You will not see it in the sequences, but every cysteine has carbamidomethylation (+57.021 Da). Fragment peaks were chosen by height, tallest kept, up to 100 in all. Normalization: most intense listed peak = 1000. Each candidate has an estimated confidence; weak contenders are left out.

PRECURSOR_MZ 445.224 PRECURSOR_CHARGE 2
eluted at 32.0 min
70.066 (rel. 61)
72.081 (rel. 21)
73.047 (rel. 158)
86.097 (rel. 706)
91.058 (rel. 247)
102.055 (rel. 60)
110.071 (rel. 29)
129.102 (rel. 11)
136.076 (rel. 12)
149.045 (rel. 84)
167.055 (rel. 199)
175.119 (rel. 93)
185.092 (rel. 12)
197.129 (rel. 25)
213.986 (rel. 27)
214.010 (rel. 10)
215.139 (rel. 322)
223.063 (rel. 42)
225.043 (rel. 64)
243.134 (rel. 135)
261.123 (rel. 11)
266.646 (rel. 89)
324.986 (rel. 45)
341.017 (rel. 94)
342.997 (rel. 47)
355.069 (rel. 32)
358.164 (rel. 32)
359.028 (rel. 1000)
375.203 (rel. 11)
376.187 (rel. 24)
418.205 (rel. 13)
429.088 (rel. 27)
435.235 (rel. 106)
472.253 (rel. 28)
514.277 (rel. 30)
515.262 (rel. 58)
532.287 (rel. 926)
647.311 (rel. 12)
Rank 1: LEDPPYR
Certainty: 0.90
Modifications: none; Calculated monoisotopic mass: 888.4341 Da; Explained intensity: 54%; Cleavages seen: 4 of 6; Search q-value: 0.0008; Precursor neutral mass: 888.433 Da
Annotated peaks:
y4	532.287
imm(L/I)	86.097
a2	215.139
b2	243.134
y3	435.235
y1	175.119
y4 2+	266.646
imm(P)	70.066
imm(E)	102.055
y4-NH3	515.262
b3	358.164
y4-H2O	514.277
y3-NH3	418.205
y5	647.311
imm(Y)	136.076
internal PY	261.123

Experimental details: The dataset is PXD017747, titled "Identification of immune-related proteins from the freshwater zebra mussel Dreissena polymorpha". The sample was obtained from Dreissena polymorpha. Enzymatic digestion was performed using trypsin. Run on Q Exactive HF.